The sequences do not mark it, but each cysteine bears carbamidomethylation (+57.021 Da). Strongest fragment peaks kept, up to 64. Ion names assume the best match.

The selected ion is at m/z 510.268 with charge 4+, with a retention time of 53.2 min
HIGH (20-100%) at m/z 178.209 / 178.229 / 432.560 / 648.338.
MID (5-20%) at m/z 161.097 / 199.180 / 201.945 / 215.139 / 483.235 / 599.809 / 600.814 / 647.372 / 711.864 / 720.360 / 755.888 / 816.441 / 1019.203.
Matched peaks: 599.81 y9++, 648.34 y10++, 432.56 y10+++, 720.36 y12++, 755.89 y13++, 215.14 a2+
Top candidate: IETALAGSPCLGHNK[GG]LSR
Confidence: tentative, 60%
Alternatives: n/a
Observed mass: 2037.043 Da

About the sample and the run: Sample source (organism): Homo sapiens. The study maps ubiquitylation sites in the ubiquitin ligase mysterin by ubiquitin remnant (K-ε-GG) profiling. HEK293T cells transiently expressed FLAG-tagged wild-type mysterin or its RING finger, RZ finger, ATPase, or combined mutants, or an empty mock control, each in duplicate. Sample details: strain: HEK293T; material: cells; genotype: mysterin RING finger and ATPase mutant (H4014N/K2426A/K2775A) overexpression; extract: K-ε-GG ubiquitin remnant peptide enrichment. Enzyme: trypsin. Tandem mass spectra were obtained on Orbitrap Fusion Lumos by means of HCD fragmentation.